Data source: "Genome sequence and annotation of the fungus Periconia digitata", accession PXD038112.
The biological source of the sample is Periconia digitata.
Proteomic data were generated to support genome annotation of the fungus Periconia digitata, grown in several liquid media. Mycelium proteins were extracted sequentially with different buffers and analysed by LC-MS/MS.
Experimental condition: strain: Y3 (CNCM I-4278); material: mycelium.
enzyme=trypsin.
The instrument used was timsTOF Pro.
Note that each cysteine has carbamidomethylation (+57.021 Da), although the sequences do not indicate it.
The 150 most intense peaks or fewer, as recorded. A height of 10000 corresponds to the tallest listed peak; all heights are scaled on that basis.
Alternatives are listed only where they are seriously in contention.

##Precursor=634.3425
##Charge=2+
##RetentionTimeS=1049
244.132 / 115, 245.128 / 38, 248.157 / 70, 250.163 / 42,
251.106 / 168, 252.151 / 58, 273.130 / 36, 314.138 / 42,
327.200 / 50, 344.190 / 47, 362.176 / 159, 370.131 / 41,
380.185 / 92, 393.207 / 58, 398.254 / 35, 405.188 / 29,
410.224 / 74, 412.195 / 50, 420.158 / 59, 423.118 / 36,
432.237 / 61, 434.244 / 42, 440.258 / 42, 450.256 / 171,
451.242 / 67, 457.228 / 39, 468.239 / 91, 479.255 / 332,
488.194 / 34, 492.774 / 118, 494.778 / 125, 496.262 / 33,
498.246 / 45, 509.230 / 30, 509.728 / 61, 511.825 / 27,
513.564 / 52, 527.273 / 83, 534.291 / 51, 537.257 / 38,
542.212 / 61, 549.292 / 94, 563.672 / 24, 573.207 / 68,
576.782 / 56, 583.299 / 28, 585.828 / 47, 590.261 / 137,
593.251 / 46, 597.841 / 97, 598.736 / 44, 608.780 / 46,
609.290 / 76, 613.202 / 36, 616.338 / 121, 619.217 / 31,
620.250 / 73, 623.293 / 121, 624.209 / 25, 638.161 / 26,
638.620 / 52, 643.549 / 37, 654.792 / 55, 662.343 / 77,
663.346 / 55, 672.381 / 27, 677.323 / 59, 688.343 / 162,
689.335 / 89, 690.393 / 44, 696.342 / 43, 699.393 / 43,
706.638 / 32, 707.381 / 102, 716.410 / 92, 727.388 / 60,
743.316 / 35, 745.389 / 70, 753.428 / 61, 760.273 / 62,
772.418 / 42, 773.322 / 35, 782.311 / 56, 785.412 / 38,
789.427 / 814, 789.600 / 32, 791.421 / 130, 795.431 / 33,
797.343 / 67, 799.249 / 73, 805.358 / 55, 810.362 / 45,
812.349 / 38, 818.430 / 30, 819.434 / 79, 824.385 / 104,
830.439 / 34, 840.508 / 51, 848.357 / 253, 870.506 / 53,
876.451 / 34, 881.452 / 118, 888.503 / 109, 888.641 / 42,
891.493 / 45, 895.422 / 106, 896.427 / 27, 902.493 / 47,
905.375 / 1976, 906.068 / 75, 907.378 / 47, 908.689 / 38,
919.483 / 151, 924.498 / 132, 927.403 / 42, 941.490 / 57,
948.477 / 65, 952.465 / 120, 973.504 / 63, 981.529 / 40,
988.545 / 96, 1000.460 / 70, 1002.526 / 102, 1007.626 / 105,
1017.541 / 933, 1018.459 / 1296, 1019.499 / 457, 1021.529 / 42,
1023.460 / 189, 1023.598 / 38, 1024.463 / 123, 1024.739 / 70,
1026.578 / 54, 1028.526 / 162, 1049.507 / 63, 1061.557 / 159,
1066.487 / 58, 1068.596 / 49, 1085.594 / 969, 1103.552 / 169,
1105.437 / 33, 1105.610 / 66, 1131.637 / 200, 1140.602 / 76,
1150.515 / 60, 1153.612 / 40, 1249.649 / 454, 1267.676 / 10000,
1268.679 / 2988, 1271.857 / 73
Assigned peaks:
  248.157 y2
  450.256 y4
  789.427 y7
  888.503 y8
  1017.541 y9
  380.185 b3
  479.255 b4
  818.430 b7
  919.483 b8
  432.237 y4-H2O
  772.418 y7-NH3
  362.176 b3-H2O
  451.242 b8-H2O^2
  1002.526 b9-H2O
  1103.552 b10-H2O
  891.493 a8
  1267.676 precursor
  1268.679 precursor M+1
Candidate sequences: {"HIEVPIETTTK": "90%"}
Mods: none | Theoretical neutral mass: 1266.6820 Da | Mass error: -9.1 ppm | Bond coverage: 6 of 10 | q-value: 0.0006 | From protein: Major facilitator superfamily (MFS) profile domain-containing protein (PDIGIT_LOCUS12021, A0A9W4XSC8) | Residues: 545-555 | Species: Periconia digitata | Measured neutral mass: 1266.670 Da | Order taken from the database: H1-I2, P5-E7, T10-K11